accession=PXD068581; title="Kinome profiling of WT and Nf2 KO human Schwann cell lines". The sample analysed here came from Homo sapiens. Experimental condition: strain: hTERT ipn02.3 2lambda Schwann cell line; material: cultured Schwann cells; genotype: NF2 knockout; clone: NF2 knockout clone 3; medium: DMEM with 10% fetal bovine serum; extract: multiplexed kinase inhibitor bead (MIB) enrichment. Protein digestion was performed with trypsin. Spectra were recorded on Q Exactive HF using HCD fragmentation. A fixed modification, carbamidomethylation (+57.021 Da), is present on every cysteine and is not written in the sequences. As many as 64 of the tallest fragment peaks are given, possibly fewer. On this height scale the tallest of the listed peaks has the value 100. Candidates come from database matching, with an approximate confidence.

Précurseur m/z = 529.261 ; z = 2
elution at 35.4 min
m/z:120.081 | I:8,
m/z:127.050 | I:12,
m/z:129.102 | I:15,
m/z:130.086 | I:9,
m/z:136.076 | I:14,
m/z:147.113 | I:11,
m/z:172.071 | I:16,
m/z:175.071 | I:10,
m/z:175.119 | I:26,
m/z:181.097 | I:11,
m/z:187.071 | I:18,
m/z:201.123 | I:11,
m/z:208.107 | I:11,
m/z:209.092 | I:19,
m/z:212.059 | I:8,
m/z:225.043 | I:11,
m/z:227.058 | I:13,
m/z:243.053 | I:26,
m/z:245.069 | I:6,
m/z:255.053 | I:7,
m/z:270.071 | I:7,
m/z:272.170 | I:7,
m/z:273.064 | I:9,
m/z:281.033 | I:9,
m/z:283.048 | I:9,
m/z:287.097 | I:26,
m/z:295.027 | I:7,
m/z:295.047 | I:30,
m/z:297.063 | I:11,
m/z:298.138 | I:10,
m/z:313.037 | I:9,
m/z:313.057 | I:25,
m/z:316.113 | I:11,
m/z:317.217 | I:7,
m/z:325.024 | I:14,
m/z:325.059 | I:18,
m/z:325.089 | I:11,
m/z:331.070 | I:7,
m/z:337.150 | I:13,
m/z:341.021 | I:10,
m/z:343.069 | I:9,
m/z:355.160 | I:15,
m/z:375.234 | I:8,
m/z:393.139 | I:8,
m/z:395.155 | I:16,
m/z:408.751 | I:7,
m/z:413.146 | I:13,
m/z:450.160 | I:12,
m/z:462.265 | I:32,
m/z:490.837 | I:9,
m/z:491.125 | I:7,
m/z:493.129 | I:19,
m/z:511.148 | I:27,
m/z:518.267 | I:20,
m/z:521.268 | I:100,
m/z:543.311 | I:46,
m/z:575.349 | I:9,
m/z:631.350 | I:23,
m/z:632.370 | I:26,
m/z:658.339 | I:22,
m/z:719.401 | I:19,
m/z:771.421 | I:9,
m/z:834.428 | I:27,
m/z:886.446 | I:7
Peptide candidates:
- GNDIDPEAVK (prob. 0.99)
Theoretical neutral mass: 1056.5088 Da; Bond coverage: 6 of 9; From protein: Hepatocyte growth factor receptor (MET, P08581); Location: 862-871
Interpreted peaks: 543.311 y5; 287.097 b3; 658.339 y6; 172.071 b2; 129.102 y1-H2O; 147.113 y1; 130.086 y1-NH3; 771.421 y7; 886.446 y8; 317.217 y3; 270.071 b3-NH3